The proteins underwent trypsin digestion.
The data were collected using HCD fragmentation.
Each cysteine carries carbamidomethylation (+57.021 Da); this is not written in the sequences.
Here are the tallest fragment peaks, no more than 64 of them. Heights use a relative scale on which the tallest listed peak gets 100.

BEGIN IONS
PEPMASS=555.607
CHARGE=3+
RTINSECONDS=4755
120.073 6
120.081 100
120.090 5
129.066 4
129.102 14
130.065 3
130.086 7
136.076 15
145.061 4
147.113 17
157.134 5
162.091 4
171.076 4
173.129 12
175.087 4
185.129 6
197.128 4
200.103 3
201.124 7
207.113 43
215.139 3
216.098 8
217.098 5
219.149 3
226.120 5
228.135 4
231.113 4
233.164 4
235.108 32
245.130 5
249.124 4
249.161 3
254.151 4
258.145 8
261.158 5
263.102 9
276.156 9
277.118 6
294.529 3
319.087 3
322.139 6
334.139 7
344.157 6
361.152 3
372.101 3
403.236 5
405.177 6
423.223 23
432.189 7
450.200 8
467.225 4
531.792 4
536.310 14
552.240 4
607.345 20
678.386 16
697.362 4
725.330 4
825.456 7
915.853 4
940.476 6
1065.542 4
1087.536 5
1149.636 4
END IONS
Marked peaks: imm. F (120.081) | a2 (207.113) | b2 (235.108) | y3 (423.223) | y5 (607.345) | y1 (147.113) | y6 (678.386) | y4 (536.310) | y1-18 (129.102) | y2 (276.156) | int(FD) (263.102) | y2-18 (258.145) | b5 (450.200) | int(SGA) (216.098) | y7 (825.456) | y1-17 (130.086) | b5-18 (432.189) | int(DFA) (334.139) | y8 (940.476) | int(FE) (277.118) | b3 (322.139) | int(SGAQ) (344.157) | int(DFAA) (405.177) | int(AI) (185.129) | int(IF) (261.158) | int(AI-28) (157.134) | b2-18 (217.098) | y9 (1087.536) | int(FAAI) (403.236) | b7 (725.330) | int(FE-28) (249.124) | int(GA) (129.066) | int(SG) (145.061) | int(IF-28) (233.164) | b4-18 (361.152) | int(AQ) (200.103)
Candidate peptides:
1. SFSGAQFDFAAIFEK (99%)
Formula: C79H109N17O23 | Backbone bonds with an ion: 12 of 14 | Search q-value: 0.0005 | Peptide ends: one end was not made by the enzyme | Residues the ladder does not order: S1-F2, G4-A5